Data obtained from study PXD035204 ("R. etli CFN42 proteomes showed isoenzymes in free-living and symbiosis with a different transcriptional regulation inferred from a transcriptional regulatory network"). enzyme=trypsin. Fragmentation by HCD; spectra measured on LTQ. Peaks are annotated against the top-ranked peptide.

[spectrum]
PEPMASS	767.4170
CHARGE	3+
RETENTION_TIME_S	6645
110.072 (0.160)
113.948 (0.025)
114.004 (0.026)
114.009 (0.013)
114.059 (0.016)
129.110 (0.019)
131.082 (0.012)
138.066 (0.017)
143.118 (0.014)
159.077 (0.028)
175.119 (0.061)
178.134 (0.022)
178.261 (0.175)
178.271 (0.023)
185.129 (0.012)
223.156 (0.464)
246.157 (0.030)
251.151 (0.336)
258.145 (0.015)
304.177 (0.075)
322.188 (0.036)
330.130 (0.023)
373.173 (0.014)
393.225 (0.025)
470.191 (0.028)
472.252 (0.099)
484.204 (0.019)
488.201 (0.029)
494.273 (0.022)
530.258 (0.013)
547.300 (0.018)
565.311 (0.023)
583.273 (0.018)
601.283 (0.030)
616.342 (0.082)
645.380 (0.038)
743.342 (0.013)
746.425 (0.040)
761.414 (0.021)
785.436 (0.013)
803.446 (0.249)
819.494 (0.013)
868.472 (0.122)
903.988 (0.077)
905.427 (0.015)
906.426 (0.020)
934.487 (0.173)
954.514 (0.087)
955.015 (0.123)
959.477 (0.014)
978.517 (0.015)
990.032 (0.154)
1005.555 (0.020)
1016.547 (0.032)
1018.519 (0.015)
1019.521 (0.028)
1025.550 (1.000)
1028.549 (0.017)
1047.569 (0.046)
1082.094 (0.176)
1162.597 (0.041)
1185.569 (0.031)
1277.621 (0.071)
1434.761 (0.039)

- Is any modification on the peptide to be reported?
  No, none.

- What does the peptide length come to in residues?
  The peptide has 22 residues.

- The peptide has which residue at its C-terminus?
  R, that is, arginine.

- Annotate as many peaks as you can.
  175.119: y1 | 616.342: y6 | 959.477: y9 | 1185.569: y11 | 868.472: y16^2 | 903.988: y17^2 | 954.514: y18^2 | 990.032: y19^2 | 1025.550: y20^2 | 1082.094: y21^2 | 251.151: b2 | 322.188: b3 | 393.225: b4 | 494.273: b5 | 565.311: b6 | 785.436: b15^2 | 1016.547: y20-H2O^2 | 304.177: b3-H2O | 547.300: b6-H2O | 955.015: b19-NH3^2 | 223.156: a2 | 761.414: parent-H2O^3 | 185.129: internal-IA | 110.072: Imm-H

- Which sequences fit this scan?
  #1 HIAATAPLAIRPEEVDAAVAER	very high